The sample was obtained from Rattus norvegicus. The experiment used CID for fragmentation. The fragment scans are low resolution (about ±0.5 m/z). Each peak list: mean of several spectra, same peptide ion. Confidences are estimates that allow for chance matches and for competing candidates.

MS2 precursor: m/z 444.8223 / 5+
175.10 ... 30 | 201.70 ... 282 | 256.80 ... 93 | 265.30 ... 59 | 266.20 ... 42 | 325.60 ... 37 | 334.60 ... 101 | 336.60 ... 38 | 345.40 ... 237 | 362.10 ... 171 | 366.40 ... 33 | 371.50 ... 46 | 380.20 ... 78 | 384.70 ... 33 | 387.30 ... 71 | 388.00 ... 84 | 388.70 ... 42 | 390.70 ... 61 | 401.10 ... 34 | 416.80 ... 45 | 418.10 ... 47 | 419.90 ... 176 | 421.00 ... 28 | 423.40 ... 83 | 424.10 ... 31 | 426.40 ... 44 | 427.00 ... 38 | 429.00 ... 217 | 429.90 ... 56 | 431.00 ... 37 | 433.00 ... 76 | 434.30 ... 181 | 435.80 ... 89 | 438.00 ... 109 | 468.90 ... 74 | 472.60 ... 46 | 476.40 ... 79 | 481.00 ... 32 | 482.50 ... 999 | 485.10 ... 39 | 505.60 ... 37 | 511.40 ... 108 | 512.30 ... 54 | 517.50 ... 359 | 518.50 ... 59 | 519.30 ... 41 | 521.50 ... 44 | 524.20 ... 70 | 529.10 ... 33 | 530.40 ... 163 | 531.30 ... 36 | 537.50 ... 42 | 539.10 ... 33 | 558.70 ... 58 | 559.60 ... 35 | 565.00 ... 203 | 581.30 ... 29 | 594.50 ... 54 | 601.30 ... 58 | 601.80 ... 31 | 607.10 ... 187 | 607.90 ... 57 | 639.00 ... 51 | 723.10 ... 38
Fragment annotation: 482.50: y12^3+ | 517.50: y8^2+ | 201.70: y3^2+ | 345.40: b5^2+ | 429.00: b11^3+ | 565.00: y14^3+ | 607.10: b15^3+ | 530.40: b9^2+ | 511.40: y13^3+ or b4-H2O | 175.10: y1
ID: KREDC[Carbamidomethyl]SPADKPYIEEARR [confident]
Modifications: carbamidomethylation on C5 | Monoisotopic mass: 2219.0753 Da | Matched intensity: 47%